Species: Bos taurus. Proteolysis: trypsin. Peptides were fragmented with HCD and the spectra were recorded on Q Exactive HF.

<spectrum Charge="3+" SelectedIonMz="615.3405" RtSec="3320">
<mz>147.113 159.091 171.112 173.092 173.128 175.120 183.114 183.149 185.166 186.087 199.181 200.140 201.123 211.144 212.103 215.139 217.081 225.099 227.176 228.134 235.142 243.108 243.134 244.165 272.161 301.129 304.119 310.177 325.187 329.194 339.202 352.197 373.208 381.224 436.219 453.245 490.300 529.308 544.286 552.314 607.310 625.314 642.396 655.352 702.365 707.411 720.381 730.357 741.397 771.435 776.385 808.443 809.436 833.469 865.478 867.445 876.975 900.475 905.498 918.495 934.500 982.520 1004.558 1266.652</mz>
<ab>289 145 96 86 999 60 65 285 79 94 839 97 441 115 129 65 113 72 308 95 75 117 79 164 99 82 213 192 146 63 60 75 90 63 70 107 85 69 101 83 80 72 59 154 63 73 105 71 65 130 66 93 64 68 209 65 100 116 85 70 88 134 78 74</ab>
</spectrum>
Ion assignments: 147.11: y1; 310.18: y2; 707.41: y6; 865.48: y8; 1266.65: y11; 702.37: y12(2+); 227.18: b2; 625.31: y11-17(2+); 833.47: b7-18; 199.18: a2; 352.20: int LTH; 159.09: immonium W
Suggested sequence: LILTHSWQGTGQVIYK
P(correct): 99%
Also possible: none
Theoretical neutral mass: 1842.9992 Da; Mass error: +0.2 ppm; Share of listed intensity explained: 28%; Protein's organism: Bos taurus